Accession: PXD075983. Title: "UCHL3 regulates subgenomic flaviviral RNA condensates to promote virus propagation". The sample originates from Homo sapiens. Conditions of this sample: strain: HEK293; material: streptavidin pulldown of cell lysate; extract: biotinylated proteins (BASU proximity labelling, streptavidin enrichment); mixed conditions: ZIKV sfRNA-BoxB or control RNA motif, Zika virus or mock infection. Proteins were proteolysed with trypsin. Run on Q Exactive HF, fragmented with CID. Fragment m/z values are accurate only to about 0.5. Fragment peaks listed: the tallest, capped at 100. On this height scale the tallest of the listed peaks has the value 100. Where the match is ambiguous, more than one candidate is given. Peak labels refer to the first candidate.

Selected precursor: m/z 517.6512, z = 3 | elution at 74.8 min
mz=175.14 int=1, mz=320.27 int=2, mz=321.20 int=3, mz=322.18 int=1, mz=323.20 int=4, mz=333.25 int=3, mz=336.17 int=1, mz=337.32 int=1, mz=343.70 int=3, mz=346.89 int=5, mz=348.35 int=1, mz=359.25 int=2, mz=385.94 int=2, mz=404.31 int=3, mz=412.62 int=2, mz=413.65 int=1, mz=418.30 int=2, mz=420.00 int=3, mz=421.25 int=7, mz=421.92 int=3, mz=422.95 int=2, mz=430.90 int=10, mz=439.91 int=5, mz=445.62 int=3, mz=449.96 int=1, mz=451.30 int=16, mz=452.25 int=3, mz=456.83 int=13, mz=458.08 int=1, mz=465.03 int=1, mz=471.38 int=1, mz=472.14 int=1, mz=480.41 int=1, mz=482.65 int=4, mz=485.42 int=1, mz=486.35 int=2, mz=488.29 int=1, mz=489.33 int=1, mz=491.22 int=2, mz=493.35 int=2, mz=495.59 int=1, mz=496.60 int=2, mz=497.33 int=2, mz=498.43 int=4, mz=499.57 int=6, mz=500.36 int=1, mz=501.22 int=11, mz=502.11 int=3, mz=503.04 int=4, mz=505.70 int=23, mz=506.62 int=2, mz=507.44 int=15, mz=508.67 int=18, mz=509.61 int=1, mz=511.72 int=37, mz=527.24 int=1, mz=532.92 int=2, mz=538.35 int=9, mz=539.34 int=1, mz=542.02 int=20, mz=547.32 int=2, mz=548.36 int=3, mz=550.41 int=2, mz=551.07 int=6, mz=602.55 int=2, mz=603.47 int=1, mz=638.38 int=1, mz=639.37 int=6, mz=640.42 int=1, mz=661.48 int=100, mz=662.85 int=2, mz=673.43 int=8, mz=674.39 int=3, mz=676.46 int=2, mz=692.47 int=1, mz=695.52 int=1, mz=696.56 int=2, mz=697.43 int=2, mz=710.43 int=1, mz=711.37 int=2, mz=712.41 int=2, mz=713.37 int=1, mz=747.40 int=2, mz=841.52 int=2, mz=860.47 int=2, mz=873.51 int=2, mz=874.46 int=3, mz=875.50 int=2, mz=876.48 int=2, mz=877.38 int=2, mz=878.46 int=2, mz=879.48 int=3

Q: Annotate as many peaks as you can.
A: b1 at 404.31; b6(2+) at 421.25; y6-18(2+) at 430.90; y6(2+) at 439.91; y1 at 451.30; y1 isotope at 452.25; b7(2+) at 456.83; b2 at 501.22; b2 isotope at 502.11; b8(2+) at 507.44; precursor-18(3+) at 511.72; y2 at 538.35; y2 isotope at 539.34; b9-18(2+) at 542.02; y3 at 639.37; y3 isotope at 640.42; b4 at 673.43; b4 isotope at 674.39; y6 at 878.46

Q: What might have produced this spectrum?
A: (+304.21)-VPTAPAATSK(+304.21) [confident]